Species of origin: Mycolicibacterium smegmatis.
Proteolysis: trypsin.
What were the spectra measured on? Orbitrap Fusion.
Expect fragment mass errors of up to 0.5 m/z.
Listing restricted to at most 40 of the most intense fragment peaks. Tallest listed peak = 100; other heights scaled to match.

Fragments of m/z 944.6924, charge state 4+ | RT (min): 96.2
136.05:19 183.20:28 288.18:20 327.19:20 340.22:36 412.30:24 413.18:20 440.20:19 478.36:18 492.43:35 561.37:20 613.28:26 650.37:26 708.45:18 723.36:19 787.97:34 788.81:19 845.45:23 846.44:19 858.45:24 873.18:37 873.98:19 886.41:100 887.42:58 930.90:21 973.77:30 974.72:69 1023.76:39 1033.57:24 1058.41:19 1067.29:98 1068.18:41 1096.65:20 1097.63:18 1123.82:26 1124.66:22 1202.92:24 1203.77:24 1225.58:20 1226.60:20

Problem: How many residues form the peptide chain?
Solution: Length: 36 residues.

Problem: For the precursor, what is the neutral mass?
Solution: First m/z − 1.00728, then × 4: 3774.740 Da.

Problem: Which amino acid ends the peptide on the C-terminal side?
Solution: Arginine, i.e. R.

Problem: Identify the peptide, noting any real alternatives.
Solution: DGVHEAGGYPLEFGTISVSDGISMGHEGMHFSLVSR
Confidence: high

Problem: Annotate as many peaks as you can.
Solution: 561.37 is y5 | 708.45 is y6 | 845.45 is y7 | 1033.57 is y9 | 650.37 is y11^2 | 787.97 is y14^2 | 873.18 is y16^2 | 1067.29 is y20^2 | 1123.82 is y21^2 | 1202.92 is y23^2 | 723.36 is b8 | 886.41 is b9 | 492.43 is b10^2 | 1096.65 is b11 | 1225.58 is b12 | 613.28 is b12^2 | 858.45 is a9 | 1023.76 is y19^2 or b30^3 | 136.05 is Imm-Y | 887.42 is b9 13C